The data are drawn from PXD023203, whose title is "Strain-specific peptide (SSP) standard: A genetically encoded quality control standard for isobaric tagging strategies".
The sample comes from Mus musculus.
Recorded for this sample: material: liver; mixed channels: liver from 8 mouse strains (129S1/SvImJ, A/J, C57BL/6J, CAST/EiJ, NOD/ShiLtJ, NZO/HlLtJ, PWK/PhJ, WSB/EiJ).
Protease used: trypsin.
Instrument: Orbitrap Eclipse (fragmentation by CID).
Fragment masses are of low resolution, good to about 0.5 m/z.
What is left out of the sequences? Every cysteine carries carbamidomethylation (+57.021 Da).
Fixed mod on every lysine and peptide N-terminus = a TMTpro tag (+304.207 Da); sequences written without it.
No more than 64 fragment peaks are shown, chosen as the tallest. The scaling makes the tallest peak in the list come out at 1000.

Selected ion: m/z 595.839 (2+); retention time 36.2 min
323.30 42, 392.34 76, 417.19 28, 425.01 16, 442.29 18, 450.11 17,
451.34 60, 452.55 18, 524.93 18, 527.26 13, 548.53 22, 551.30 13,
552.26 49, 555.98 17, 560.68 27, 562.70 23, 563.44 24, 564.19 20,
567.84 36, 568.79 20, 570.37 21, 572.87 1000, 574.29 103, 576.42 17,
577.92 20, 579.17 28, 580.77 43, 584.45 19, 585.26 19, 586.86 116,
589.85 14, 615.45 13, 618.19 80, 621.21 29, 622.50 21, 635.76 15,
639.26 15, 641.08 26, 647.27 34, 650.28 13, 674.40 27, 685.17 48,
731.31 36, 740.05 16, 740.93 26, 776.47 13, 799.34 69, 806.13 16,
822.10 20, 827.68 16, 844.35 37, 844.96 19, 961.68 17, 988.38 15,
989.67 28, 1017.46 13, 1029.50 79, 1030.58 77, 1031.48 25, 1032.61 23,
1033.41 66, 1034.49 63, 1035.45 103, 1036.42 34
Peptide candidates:
  SPEIIS[+27.9949]GR	75%
Measured neutral mass: 1189.663 Da
Labelled peaks: 586.86 precursor-H2O++, 618.19 b(3), 685.17 y(6)-NH3, 731.31 b(4), 799.34 y(7), 844.35 b(5)